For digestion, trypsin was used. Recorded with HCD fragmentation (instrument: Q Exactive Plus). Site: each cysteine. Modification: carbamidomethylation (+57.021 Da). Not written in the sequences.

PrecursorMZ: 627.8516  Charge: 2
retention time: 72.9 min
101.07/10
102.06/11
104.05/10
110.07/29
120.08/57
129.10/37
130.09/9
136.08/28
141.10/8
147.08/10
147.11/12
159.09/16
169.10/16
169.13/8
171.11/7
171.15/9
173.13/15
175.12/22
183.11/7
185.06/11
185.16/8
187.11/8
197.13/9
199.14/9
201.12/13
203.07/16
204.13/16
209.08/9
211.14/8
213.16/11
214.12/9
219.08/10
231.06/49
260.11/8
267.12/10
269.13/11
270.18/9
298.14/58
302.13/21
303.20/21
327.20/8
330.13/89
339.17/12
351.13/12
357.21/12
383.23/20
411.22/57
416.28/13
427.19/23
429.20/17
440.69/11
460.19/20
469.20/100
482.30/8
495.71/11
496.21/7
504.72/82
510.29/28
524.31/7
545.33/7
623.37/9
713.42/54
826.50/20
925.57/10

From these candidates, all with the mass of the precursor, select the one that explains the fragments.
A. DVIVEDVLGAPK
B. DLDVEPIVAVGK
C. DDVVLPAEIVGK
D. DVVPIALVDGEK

C: DDVVLPAEIVGK.

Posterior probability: 99%
Ions assigned: 330.13 (b3+), 298.14 (internal PAE), 411.22 (internal LPAE), 713.42 (y7+), 231.06 (b2+), 129.10 (y1-H2O+), 510.29 (internal PAEIV), 302.13 (a3+), 303.20 (y3+), 826.50 (y8+), 429.20 (b4+), 204.13 (y2+), 203.07 (a2+), 416.28 (y4+), 147.11 (y1+), 357.21 (y7++), 102.06 (E immonium), 925.57 (y9+), 270.18 (internal IVG), 130.09 (y1-NH3+), 187.11 (y2-NH3+), 545.33 (y5+)